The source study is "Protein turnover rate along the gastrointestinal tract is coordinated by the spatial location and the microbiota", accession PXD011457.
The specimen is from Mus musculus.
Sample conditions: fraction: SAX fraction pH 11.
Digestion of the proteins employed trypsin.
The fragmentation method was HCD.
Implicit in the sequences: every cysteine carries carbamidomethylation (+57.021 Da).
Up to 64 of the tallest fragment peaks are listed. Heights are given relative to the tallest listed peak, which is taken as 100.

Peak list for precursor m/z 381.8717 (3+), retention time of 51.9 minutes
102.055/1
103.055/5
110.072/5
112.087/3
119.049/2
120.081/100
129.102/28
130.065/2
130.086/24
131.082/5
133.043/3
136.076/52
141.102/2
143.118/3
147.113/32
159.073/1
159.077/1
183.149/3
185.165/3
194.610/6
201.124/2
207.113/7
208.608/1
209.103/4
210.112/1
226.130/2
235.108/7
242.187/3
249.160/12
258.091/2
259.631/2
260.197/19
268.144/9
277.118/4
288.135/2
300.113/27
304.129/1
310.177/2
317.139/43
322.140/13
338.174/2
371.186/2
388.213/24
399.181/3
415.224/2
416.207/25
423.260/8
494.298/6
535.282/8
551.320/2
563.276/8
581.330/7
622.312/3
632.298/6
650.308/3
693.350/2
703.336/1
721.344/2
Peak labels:
| m/z | ion |
|---|---|
| 147.113 | y1 +K |
| 260.197 | y2 +I |
| 423.260 | y3 +Y |
| 494.298 | y4 +A |
| 581.330 | y5 +S |
| 317.139 | b2 +CR |
| 159.073 | b2++ |
| 416.207 | b3 +V |
| 208.608 | b3++ |
| 563.276 | b4 +F |
| 650.308 | b5 +S |
| 721.344 | b6 +A |
| 129.102 | y1-H2O |
| 130.086 | y1-NH3 |
| 242.187 | y2-H2O |
| 300.113 | b2-NH3 |
| 399.181 | b3-NH3 |
| 632.298 | b5-H2O |
| 703.336 | b6-H2O |
| 133.043 | a1 |
| 388.213 | a3 |
| 535.282 | a4 |
| 622.312 | a5 |
| 693.350 | a6 |
| 131.082 | internal SA-CO |
| 159.077 | internal SA |
| 207.113 | internal FS-CO |
| 235.108 | internal FS |
| 304.129 | internal SAY-H2O |
| 322.140 | internal SAY |
| 112.087 | immonium R-NH3 |
| 120.081 | immonium F |
| 136.076 | immonium Y |
Proposed peptide: CRVFSAYIK - 99%
PTMs: only the fixed ones
Mass error: +2.3 ppm
Matched intensity: 85%
Bonds covered: 7 of 8
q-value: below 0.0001
Observed mass: 1142.593 Da
Residues whose order the peaks leave open: C1-R2